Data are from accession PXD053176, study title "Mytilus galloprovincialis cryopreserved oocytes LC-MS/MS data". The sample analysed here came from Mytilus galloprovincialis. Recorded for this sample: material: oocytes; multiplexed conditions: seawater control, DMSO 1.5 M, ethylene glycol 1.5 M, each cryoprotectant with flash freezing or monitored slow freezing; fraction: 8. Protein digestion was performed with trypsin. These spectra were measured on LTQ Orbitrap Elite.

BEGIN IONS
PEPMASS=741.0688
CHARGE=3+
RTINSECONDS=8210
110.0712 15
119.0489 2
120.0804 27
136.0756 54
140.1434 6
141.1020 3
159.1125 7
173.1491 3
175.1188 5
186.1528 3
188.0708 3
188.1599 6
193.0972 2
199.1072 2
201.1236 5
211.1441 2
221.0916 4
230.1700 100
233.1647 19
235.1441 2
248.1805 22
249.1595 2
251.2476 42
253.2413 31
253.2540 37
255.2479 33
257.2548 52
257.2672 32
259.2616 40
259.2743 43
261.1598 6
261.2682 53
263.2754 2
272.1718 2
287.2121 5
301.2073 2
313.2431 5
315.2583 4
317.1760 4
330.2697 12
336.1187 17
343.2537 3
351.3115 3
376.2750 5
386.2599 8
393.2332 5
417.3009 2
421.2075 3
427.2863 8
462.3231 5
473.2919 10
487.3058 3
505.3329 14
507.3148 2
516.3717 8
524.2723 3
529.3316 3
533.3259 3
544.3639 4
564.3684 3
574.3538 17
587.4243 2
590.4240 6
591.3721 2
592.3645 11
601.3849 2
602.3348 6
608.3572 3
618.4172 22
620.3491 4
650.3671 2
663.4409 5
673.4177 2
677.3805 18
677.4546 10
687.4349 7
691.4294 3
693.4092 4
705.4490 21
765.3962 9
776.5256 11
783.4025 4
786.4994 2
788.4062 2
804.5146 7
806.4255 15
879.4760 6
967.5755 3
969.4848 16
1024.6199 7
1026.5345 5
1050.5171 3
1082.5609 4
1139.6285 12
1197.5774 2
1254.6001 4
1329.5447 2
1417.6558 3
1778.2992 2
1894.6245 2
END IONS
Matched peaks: 120.0804: F immonium, 136.0756: Y immonium, 230.1700: cleaved tag, 233.1647: a2, 261.1598: b2, 336.1187: internal YGD, 544.3639: internal K(+229.16)SV, 574.3538: internal FK(+229.16)S-H2O, 590.4240: a3, 592.3645: internal FK(+229.16)S, 601.3849: b3-NH3, 602.3348: internal EK(+229.16)D, 618.4172: b3, 650.3671: internal YEK(+229.16), 677.3805: y3, 677.4546: a4, 687.4349: b4-H2O, 691.4294: internal FK(+229.16)SV, 705.4490: b4, 765.3962: internal YEK(+229.16)D, 776.5256: a5, 786.4994: b5-H2O, 788.4062: y4-H2O, 804.5146: b5, 806.4255: y4, 967.5755: b6, 969.4848: y5, 1024.6199: b7, 1082.5609: y6, 1139.6285: b8, 1197.5774: y7, 1254.6001: y8, 1417.6558: y9
Proposed peptides:
* LFK(+229.16)SVYGDIYEK(+229.16)DW (99%)
Mods: a TMT 6/10/11-plex tag on K3 and a TMT 6/10/11-plex tag on K12 | Share of listed intensity explained: 42% | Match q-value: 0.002 | From protein: Uncharacterized protein (MGAL_10B007170, A0A8B6D801) | Organism: Mytilus galloprovincialis